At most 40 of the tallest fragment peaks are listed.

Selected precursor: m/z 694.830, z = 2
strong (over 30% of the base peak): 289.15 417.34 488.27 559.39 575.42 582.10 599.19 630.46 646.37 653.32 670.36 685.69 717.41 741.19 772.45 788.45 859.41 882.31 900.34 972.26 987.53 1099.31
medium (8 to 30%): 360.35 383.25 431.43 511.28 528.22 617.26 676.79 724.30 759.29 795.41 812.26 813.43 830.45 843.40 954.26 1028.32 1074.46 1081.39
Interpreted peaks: 289.15 = y_3+, 360.35 = y_4+, 417.34 = y_5+, 488.27 = y_6+, 559.39 = y_7+, 630.46 = y_8+, 772.45 = y_10+, 843.40 = y_11+, 900.34 = y_12+, 987.53 = y_13+, 617.26 = b_8+, 759.29 = b_10+, 830.45 = b_11+, 528.22 = b_7-H2O+, 599.19 = b_8-H2O+, 812.26 = b_11-H2O+, 954.26 = b_13-H2O+, 685.69 = precursor-H2O++
Potential peptides:
- SGEGASGAAAAAAGAGGR | 0.99
Modified residues: none
Share of listed intensity explained: 51%
Backbone bonds with an ion: 10 of 17
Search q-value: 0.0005
From protein: Major ampullate spidroin 3C variant 1 (MaSp3C1, A0A8X6USJ2)
Taxon: Nephila pilipes
Peptide ends: one end was not made by the enzyme

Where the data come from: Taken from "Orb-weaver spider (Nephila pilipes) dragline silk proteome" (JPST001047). Sample source (organism): Nephila pilipes. Sample details: material: dragline silk. Cleavage enzyme: trypsin. Instrument for these spectra: LTQ Orbitrap. MS2 resolution: low (0.5 m/z tolerance).